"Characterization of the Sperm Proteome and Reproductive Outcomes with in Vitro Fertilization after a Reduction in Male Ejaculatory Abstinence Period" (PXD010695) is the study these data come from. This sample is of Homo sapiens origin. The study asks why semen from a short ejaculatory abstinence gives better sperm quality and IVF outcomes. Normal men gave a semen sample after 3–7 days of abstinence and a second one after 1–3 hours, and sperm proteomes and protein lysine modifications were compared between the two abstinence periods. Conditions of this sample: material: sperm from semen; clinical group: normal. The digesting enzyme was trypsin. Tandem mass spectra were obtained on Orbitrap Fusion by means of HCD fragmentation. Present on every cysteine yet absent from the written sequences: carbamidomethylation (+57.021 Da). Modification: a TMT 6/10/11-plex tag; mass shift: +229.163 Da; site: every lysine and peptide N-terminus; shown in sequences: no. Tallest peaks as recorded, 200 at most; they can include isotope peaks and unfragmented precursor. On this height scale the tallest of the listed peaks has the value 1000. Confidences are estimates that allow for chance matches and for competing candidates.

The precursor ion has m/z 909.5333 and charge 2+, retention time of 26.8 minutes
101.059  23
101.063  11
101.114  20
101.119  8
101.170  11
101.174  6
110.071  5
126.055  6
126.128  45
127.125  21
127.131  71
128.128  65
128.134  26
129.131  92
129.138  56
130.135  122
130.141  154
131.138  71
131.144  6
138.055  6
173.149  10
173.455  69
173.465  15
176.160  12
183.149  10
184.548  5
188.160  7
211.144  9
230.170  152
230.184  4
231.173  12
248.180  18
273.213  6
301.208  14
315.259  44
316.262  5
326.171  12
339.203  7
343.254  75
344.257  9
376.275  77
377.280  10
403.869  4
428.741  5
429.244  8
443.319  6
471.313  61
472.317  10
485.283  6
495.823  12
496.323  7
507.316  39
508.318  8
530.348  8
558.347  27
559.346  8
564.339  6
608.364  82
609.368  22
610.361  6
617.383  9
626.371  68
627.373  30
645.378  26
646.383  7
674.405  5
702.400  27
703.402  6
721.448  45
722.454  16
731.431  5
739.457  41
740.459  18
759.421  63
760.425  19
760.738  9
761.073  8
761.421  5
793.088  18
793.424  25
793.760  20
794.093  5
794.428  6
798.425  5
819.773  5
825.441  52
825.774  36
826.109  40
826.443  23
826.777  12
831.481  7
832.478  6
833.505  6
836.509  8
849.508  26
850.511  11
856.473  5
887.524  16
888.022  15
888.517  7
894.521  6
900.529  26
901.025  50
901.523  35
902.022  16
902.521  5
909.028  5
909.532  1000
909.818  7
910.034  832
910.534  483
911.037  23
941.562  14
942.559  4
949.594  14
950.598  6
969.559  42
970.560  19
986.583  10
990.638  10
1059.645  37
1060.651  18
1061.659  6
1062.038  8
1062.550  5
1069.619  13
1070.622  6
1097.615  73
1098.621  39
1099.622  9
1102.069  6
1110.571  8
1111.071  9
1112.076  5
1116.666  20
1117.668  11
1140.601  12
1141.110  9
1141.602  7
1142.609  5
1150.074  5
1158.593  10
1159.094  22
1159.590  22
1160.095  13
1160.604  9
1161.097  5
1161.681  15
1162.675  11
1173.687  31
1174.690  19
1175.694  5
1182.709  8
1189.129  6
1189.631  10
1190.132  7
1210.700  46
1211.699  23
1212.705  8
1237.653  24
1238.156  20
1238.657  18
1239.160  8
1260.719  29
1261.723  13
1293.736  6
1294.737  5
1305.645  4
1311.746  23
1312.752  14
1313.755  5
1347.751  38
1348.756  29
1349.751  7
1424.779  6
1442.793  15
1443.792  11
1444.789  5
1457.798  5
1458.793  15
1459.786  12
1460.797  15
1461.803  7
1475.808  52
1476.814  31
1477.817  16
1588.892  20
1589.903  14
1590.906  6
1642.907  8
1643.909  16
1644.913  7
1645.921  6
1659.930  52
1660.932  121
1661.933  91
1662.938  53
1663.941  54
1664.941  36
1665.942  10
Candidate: IQSSGGPLQITMK
Chance of being right: 99%
Modifications: only the fixed ones; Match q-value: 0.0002; Protein match: Phosphopantothenate--cysteine ligase (PPCS, Q9HAB8); Position in protein: 196-208; Organism: Homo sapiens; Observed mass: 1817.052 Da; Order not fixed by the main ion series: none
Assignments:
tag reporter 126.128
tag reporter 127.125
tag reporter 127.131
tag reporter 128.128
tag reporter 128.134
tag reporter 129.131
tag reporter 129.138
tag reporter 130.135
tag reporter 130.141
tag reporter 131.138
tag reporter 131.144
internal PL-CO 183.149
internal PL 211.144
cleaved tag 230.170
cleaved tag iso1 231.173
a_1+ 315.259
a_1+ iso1 316.262
internal PLQ 339.203
b_1+ 343.254
b_1+ iso1 344.257
y_1+ 376.275
y_1+ iso1 377.280
a_2+ 443.319
b_2+ 471.313
b_2+ iso1 472.317
y_2+ 507.316
y_2+ iso1 508.318
a_3+ 530.348
b_3+ 558.347
b_3+ iso1 559.346
y_3+ 608.364
y_3+ iso1 609.368
a_4+ 617.383
b_4+ 645.378
b_4+ iso1 646.383
a_5+ 674.405
b_5+ 702.400
b_5+ iso1 703.402
y_4+ 721.448
y_4+ iso1 722.454
b_6+ 759.421
b_6+ iso1 760.425
b_6+ iso2 761.421
y_5+ 849.508
y_5+ iso1 850.511
b_7+ 856.473
parent-H2O++ 900.529
parent-NH3++ 901.025
parent-NH3++ iso1 901.523
parent-NH3++ iso2 902.022
parent-NH3++ iso3 902.521
parent++ 909.532
parent++ iso1 910.034
parent++ iso2 910.534
parent++ iso3 911.037
a_8+ 941.562
a_8+ iso1 942.559
b_8+ 969.559
b_8+ iso1 970.560
y_7+ 1059.645
y_7+ iso1 1060.651
y_7+ iso2 1061.659
a_9+ 1069.619
a_9+ iso1 1070.622
b_9+ 1097.615
b_9+ iso1 1098.621
b_9+ iso2 1099.622
y_8+ 1116.666
y_8+ iso1 1117.668
y_9+ 1173.687
y_9+ iso1 1174.690
y_9+ iso2 1175.694
a_10+ 1182.709
b_10+ 1210.700
b_10+ iso1 1211.699
b_10+ iso2 1212.705
y_10+ 1260.719
y_10+ iso1 1261.723
b_11-H2O+ 1293.736
b_11-H2O+ iso1 1294.737
b_11+ 1311.746
b_11+ iso1 1312.752
b_11+ iso2 1313.755
y_11+ 1347.751
y_11+ iso1 1348.756
y_11+ iso2 1349.751
b_12-H2O+ 1424.779
b_12+ 1442.793
b_12+ iso1 1443.792
b_12+ iso2 1444.789
y_12-H2O+ 1457.798
y_12-NH3+ 1458.793
y_12-NH3+ iso1 1459.786
y_12-NH3+ iso2 1460.797
y_12-NH3+ iso3 1461.803
y_12+ 1475.808
y_12+ iso1 1476.814
y_12+ iso2 1477.817